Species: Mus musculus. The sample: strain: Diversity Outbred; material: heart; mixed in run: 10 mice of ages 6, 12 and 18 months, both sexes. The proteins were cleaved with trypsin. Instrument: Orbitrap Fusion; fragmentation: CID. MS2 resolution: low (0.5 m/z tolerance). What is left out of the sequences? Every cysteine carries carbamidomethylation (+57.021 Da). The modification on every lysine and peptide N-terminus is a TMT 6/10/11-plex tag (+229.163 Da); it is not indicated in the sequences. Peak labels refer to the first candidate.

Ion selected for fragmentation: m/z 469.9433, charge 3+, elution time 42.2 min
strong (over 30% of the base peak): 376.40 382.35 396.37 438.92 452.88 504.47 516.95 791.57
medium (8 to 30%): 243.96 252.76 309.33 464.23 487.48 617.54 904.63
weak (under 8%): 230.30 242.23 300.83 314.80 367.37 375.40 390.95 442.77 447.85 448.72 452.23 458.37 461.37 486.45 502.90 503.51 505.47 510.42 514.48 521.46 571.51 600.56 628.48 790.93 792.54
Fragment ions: y_1 +K 376.40 | y_2 +Q 504.47 | y_2^2+ 252.76 | y_3 +I 617.54 | y_3^2+ 309.33 | y_7^2+ 521.46 | b_1 +H 367.37 | b_3 +FG 571.51 | b_4 +G 628.48 | b_4^2+ 314.80 | b_5 +Y 791.57 | b_5^2+ 396.37 | b_6 +I 904.63 | b_6^2+ 452.88 | b_7^2+ +Q 516.95 | y_2-NH3 487.48 | y_2-H2O^2+ 243.96 | p-H2O^3+ 464.23 | y_2 isotope 505.47 | b_5 isotope 792.54
Shortlist:
1) HFGGYIQK (confidence 0.99)
Modified residues: only the fixed ones | Formula: C61[13C]8H104N14[15N]2O15 | Mass error: +0.3 ppm | Cleavages seen: 6 of 7 | Species: Mus musculus | Specificity: one end was not made by the enzyme | Stretches of unproven order: F2-G3